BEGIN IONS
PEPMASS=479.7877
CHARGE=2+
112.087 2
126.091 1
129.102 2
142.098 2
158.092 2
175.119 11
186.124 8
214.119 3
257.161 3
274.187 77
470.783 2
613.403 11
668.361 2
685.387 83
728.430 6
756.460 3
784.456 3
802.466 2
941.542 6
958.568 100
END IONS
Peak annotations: 175.119: y1; 274.187: y2; 214.119: b2; 685.387: b6; 784.456: b7; 158.092: y1-NH3; 257.161: y2-NH3; 728.430: y6-NH3; 668.361: b6-NH3; 186.124: a2; 756.460: a7; 470.783: p-H2O++; 958.568: p; 112.087: imm. R-NH3
Top hit: NVSVK(+42.05)DVR
P(correct): 0.35
Competing matches: something unlisted [0.65]

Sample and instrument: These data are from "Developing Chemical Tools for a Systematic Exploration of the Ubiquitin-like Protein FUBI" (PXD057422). This sample is of Homo sapiens origin. The sample: strain: HEK293T; material: cell lysate pulldown; extract: neutravidin affinity pulldown. Enzymatic digestion was performed using trypsin. MS instrument: Orbitrap Exploris 480. Fragments with a clear isotope pattern were recalculated as singly charged ions.